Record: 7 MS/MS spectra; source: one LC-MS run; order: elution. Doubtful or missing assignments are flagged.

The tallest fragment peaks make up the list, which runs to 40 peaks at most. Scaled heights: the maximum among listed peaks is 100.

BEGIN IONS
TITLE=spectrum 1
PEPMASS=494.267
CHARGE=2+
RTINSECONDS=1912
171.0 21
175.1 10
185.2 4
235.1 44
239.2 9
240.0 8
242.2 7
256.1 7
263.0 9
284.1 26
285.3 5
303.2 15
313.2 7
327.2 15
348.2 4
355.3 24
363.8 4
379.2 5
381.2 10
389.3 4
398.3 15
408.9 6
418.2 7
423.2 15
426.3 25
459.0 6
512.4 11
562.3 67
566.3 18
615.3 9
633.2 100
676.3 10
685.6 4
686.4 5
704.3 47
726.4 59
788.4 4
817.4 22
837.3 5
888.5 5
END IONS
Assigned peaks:
- 175.1: y_1 +R
- 303.2: y_2 +Q
- 418.2: y_3 +N[Deamidated]
- 562.3: y_5 +SG
- 633.2: y_6 +A
- 704.3: y_7 +A
- 817.4: y_8 +L
- 888.5: y_9 +A
- 171.0: b_2 +VA
- 284.1: b_3 +L
- 355.3: b_4 +A
- 426.3: b_5 +A
- 615.3: y_6-H2O
- 686.4: y_7-H2O
- 256.1: a_3
- 327.2: a_4
- 398.3: a_5
Top candidate: VALAASGN[Deamidated]QR [95%]
Formula: C40H70N14O15
Share of listed intensity explained: 62%
Bond coverage: 8 of 9

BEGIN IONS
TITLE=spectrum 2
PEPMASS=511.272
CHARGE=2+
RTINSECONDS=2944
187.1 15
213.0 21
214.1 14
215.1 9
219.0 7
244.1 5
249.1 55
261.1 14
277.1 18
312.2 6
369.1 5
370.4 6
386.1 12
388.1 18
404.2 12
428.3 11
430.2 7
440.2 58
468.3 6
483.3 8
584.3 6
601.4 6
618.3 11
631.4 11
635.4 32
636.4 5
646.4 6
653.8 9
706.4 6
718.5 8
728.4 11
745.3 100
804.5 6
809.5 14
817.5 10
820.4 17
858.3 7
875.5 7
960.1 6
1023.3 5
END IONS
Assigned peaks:
- 261.1: y_2 +NK
- 404.2: y_3 +E[Methyl]
- 631.4: y_5 +QV
- 745.3: y_6 +N
- 277.1: b_2 +YL
- 618.3: b_5 +NQV
- 875.5: b_7 +E[Methyl]N
- 244.1: y_2-NH3
- 386.1: y_3-H2O
- 728.4: y_6-NH3
- 601.4: b_5-NH3
- 249.1: a_2
Top candidate: YLNQVE[Methyl]NK [90%]
Formula: C45H72N12O15
Share of listed intensity explained: 45%
Bond coverage: 5 of 7

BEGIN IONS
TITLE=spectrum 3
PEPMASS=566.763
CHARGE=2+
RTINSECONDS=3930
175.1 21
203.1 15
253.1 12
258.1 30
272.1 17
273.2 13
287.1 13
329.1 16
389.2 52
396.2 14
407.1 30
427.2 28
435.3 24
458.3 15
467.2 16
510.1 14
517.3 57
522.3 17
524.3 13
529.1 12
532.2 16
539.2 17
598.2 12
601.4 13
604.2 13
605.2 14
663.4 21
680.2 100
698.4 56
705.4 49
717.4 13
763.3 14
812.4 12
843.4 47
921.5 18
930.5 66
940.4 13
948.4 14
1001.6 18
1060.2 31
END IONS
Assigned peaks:
- 389.2: y_3 +AE[Methyl]R
- 517.3: y_4 +Q
- 680.2: y_5 +Y
- 843.4: y_6 +Y
- 930.5: y_7 +S
- 1001.6: y_8 +A
- 203.1: b_2 +MA
- 272.1: b_3-H2O
- 598.2: b_5-H2O
- 940.4: b_8-H2O
- 175.1: a_2 or y_1
Top candidate: MASYYQAE[Methyl]R [85%]; something else [15%]
Formula: C49H73N13O16S
Share of listed intensity explained: 42%
Bond coverage: 6 of 8

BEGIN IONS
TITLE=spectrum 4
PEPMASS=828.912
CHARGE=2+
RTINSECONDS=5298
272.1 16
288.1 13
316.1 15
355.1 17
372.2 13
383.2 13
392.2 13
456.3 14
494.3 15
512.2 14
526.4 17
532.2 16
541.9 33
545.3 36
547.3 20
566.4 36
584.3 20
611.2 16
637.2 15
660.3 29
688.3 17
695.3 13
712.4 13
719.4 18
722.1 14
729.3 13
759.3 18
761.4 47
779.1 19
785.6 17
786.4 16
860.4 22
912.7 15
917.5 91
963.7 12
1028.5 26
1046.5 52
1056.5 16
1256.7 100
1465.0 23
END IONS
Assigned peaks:
- 545.3: y_5
- 660.3: y_6 +D
- 761.4: y_7 +T
- 860.4: y_8 +V
- 917.5: y_9 +G
- 1046.5: y_10 +E
- 1256.7: y_12 +PI
- 1028.5: y_10-H2O
- 383.2: b_4-H2O
- 712.4: a_7
- 272.1: b_3 or y_2
Top candidate: VGDQ[Deamidated]PIEGVTDTTAPR [90%]
Formula: C69H113N19O28
Share of listed intensity explained: 47%
Bond coverage: 7 of 15

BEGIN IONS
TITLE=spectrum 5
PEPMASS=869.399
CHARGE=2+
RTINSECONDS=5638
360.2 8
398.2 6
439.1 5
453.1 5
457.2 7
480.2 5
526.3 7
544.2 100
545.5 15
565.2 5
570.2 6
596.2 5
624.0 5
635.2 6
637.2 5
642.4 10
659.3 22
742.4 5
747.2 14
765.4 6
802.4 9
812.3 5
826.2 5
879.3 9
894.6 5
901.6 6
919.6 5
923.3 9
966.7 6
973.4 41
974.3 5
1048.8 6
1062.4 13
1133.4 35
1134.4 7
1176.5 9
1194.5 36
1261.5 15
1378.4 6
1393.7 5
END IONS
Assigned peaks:
- 360.2: y_3 +NVK
- 544.2: y_5 +PS
- 659.3: y_6 +D
- 802.4: y_7 +E[Methyl]
- 973.4: y_9 +NG
- 1133.4: y_10 +C[Carbamidomethyl]
- 1261.5: y_11 +Q
- 765.4: b_6
- 879.3: b_7 +N
- 1194.5: b_10 +GE[Methyl]D
- 1378.4: b_12 +PS
- 526.3: y_5-H2O
- 642.4: y_6-NH3
- 747.2: b_6-H2O
- 1062.4: b_9-NH3
- 1176.5: b_10-H2O
- 974.3: y_9 13C
- 1134.4: y_10 13C
Top candidate: LSFEQC[Carbamidomethyl]NGE[Methyl]DPSNVK [90%]
Formula: C72H112N20O28S
Share of listed intensity explained: 73%
Bond coverage: 8 of 14

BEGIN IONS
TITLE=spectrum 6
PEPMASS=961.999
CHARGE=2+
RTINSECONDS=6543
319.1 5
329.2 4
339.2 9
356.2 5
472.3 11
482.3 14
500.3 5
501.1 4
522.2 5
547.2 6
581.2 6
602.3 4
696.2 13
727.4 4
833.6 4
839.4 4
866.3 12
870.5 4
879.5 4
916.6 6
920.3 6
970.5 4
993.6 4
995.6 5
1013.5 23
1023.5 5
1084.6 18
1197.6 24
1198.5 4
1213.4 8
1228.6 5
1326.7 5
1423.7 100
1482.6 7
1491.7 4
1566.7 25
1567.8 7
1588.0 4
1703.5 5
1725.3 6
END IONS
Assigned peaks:
- 319.1: y_3 +TAK
- 547.2: y_5 +DL
- 1013.5: y_9
- 1084.6: y_10 +A
- 1326.7: y_12 +NQ
- 1423.7: y_13 +P
- 1566.7: y_14 +E[Methyl]
- 833.6: y_15++ +V
- 500.3: b_5
- 839.4: b_8 +PNQ
- 1213.4: b_12
- 1491.7: b_14 +YD
- 995.6: y_9-H2O
- 339.2: b_4-H2O
- 482.3: b_5-H2O
- 993.6: b_10-H2O
- 329.2: a_4
- 472.3: a_5
- 1567.8: y_14 13C
Top candidate: SVAVE[Methyl]PNQATTTYDLTAK [90%]
Formula: C83H135N21O31
Share of listed intensity explained: 66%
Bond coverage: 10 of 17

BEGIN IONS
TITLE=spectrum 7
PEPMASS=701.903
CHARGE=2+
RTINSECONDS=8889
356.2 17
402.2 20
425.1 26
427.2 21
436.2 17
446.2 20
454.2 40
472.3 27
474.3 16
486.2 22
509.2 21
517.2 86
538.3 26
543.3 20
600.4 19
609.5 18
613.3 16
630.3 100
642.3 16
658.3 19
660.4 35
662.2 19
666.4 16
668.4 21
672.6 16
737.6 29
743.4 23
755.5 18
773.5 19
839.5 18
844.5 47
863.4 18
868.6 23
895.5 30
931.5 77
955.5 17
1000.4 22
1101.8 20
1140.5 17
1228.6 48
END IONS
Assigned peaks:
- 402.2: y_3 +QVR
- 517.2: y_4 +N[Deamidated]
- 630.3: y_5 +I
- 743.4: y_6 +I
- 844.5: y_7 +T
- 931.5: y_8 +S
- 472.3: b_5
- 660.4: b_7 +ST
- 773.5: b_8 +I
- 1228.6: b_12
- 613.3: y_5-NH3
- 454.2: b_5-H2O
- 642.3: b_7-H2O
- 755.5: b_8-H2O
- 868.6: b_9-H2O
Top candidate: TSIAVSTIIN[Deamidated]QVR [65%]; TSIAVSTIINQ[Deamidated]VR [30%]
The peaks do not settle the modification site.

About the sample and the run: The sample under study is from Leishmania donovani. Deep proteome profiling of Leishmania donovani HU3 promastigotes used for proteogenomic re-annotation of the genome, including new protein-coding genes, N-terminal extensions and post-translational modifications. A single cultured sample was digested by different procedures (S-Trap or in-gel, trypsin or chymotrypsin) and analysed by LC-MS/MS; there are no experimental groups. Recorded for this sample: strain: HU3; material: promastigote cells; time: mid-logarithmic growth phase; medium: RPMI with 10% fetal bovine serum and hemin. Protein digestion was performed with trypsin. MS/MS acquired on LTQ Orbitrap Velos. Fragments were measured at unit resolution, so match them within 0.5 m/z.